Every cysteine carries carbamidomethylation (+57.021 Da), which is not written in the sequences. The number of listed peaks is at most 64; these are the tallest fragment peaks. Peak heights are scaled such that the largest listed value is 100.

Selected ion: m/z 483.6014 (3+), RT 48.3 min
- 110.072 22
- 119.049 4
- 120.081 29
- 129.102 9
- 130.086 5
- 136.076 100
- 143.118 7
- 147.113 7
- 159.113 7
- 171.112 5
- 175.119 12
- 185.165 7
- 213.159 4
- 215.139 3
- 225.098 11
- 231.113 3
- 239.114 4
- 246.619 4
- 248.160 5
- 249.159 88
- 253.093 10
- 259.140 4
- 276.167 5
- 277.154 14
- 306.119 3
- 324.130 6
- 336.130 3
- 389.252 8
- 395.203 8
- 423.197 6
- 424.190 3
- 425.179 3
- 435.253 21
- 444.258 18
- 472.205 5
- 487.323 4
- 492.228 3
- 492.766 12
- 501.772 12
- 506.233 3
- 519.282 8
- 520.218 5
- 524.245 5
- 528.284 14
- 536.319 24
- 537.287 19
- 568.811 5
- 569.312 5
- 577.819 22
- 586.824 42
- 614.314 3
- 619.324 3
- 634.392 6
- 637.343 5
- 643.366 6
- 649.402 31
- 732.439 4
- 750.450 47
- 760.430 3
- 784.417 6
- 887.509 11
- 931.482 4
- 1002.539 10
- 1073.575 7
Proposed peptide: YIVADHTLFLTR (confident, 99%)
Molecular formula: C68H105N17O18 | Mass error: +0.0 ppm | Matched intensity: 82% | Backbone bonds with an ion: 11 of 11 | From protein: Disintegrin and metalloproteinase domain-containing protein 33 (ADAM33, Q9BZ11) | Taxon: Homo sapiens | Neutral mass: 1447.782 Da
Marked peaks: 136.08 -> Y immonium; 249.16 -> a2+; 750.45 -> y6+; 586.82 -> y10++; 649.40 -> y5+; 120.08 -> F immonium; 536.32 -> y4+; 577.82 -> y10-H2O++; 110.07 -> H immonium; 435.25 -> y7-H2O++; 537.29 -> y9++; 444.26 -> y7++; 528.28 -> y9-H2O++; 277.15 -> b2+; 175.12 -> y1+; 492.77 -> y8-H2O++; 501.77 -> y8++; 887.51 -> y7+; 225.10 -> internal DH-CO; 1002.54 -> y8+; 253.09 -> internal DH; 389.25 -> y3+; 185.17 -> internal IV-CO; 1073.58 -> y9+; 143.12 -> internal VA-CO; 324.13 -> internal ADH; 423.20 -> internal VADH; 643.37 -> y11++; 171.11 -> internal VA; 276.17 -> y2+; 732.44 -> y6-H2O+; 213.16 -> internal IV; 239.11 -> internal HT; 425.18 -> internal ADHT; 215.14 -> internal TL

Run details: The sample derives from Homo sapiens. Fragmentation | HCD.